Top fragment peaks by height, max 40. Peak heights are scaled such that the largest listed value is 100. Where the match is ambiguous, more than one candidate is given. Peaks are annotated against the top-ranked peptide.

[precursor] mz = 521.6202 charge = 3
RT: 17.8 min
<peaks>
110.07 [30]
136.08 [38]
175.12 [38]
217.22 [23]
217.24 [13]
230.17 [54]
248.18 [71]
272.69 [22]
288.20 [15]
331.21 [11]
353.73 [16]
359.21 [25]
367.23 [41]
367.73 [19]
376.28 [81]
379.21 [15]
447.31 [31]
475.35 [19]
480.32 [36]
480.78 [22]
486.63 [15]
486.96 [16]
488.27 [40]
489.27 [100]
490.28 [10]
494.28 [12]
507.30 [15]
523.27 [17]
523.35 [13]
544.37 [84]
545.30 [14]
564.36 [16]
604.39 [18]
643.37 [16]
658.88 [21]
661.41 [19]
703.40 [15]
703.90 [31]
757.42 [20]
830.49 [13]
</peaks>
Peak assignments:
  110.07 Imm-H
  136.08 Imm-Y
  230.17 tag ion
  272.69 y3(2+)
  367.23 b1
  376.28 y1
  379.21 b4(2+)
  447.31 y2
  480.32 b2
  544.37 y3
  643.37 b3
  757.42 b4
Top hit: [TMT6plex]-HIYNM[Oxidation]DPAK[TMT6plex]
Confidence: 0.99
PTMs: a TMT 6/10/11-plex tag on the N-terminus, oxidation on M5 and a TMT 6/10/11-plex tag on K9
Explained intensity: 42%
Bond coverage: 7 of 8
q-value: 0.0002
Protein match: Laminin subunit alpha-4 (Lama4, F1LTF8)
Residues: 1018-1026
Species: Rattus norvegicus
Neutral mass: 1561.839 Da

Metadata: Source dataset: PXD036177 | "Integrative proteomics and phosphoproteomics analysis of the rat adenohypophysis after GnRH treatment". The origin of the sample is Rattus norvegicus. Experimental condition: material: adenohypophysis; multiplexed conditions: negative control and GnRH (gonadorelin) treated. The protein sample was treated with trypsin for digestion. Run on Q Exactive HF, fragmented with HCD.